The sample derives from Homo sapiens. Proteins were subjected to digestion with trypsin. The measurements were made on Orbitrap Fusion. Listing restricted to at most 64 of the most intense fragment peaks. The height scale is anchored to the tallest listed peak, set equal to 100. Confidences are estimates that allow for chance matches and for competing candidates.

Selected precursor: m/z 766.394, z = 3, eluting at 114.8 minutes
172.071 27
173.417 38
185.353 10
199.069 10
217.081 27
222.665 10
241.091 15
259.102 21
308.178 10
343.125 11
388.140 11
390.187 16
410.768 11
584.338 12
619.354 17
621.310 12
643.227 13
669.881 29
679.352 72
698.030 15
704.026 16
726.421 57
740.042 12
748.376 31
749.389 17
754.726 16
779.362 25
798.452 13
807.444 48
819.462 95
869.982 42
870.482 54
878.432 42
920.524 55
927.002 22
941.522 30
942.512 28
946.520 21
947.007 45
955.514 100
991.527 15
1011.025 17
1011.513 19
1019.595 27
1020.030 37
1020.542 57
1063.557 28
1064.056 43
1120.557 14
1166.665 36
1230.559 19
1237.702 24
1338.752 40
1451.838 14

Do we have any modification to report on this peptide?
No.

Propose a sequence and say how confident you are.
GNSEGNTWLTAFVLKSFAQAR (prob. 0.99)

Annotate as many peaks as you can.
b2+ = 172.071, internal SE-H2O = 199.069, internal SE = 217.081, b3-H2O+ = 241.091, b3+ = 259.102, b4+ = 388.140, y11++ = 619.354, b7-NH3+ = 643.227, y12++ = 669.881, y6+ = 679.352, y13++ = 726.421, y7+ = 807.444, y14++ = 819.462, y15++ = 869.982, y15++ 13C = 870.482, y8+ = 920.524, y16++ = 927.002, y17-H2O++ = 946.520, y17-NH3++ = 947.007, y17++ = 955.514, y18-H2O++ = 1011.025, y18-NH3++ = 1011.513, y9+ = 1019.595, y18++ = 1020.030, y19++ = 1063.557, y19++ 13C = 1064.056, y20++ = 1120.557, y10+ = 1166.665, y11+ = 1237.702, y12+ = 1338.752, y13+ = 1451.838

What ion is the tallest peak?
Ion y17++ is the peak at m/z 955.514: the last 17 residues (GNTWLTAFVLKSFAQAR), charge 2+.

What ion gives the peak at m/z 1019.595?
Ion y9+ is the peak at m/z 1019.595: the last 9 residues (VLKSFAQAR), charge 1+.